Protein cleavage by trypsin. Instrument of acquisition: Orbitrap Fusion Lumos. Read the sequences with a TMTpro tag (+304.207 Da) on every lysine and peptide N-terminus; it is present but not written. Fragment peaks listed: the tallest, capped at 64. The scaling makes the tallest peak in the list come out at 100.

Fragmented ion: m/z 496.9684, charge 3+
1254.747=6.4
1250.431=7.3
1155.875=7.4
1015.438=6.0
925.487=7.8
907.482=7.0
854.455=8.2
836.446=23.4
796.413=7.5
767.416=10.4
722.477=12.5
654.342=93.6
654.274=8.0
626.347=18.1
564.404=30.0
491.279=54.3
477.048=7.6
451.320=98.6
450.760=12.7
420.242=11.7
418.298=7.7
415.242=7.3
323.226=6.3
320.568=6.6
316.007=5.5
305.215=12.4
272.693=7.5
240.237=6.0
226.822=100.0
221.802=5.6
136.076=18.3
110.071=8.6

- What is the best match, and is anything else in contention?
  DAYLSALK (0.99)

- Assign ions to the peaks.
  immonium Y	136.076
cleaved tag	305.215
b1	420.242
y1	451.320
b2	491.279
y2	564.404
a3	626.347
b3	654.342
y4	722.477
b4	767.416
b5-H2O	836.446
b5	854.455
b6-H2O	907.482
b6	925.487

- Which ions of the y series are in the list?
  y1, y2 and y4.

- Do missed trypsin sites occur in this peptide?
  Missed cleavages: none.